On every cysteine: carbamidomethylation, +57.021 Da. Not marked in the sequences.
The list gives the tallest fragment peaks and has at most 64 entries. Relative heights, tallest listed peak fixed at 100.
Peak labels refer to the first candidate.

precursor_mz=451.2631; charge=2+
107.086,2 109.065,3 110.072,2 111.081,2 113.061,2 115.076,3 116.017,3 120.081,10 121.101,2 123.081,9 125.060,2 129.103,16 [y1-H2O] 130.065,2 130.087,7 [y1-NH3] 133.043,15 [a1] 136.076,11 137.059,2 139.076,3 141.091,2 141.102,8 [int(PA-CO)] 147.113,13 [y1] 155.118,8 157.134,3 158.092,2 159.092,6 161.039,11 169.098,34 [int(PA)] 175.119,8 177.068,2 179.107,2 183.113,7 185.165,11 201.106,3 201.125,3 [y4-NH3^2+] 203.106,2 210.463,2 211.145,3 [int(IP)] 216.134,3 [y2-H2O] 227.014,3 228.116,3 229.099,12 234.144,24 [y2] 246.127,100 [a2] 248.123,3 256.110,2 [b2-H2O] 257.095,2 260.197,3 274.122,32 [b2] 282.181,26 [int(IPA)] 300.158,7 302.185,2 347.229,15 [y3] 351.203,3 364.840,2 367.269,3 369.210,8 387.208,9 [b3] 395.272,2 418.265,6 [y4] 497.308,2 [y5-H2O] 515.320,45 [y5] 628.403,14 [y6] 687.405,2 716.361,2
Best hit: CLIPAISK
Est. probability: 0.99
Runners-up: n/a
PTMs: only the fixed ones
Elemental formula: C40H72N10O11S
Calculated mass: 900.5103 Da
Mass error: +1.5 ppm
Cleavages seen: 6 of 7
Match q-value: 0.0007
Species: Phaeodactylum tricornutum
Observed mass: 900.512 Da
Residues whose order the peaks leave open: C1-L2

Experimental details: Organism(s): Phaeodactylum tricornutum. Sample details: strain: Pt1 CCMP2561; material: cells; time: 7 days. Enzymatic digestion was performed using trypsin. Setup: Q Exactive HF, HCD.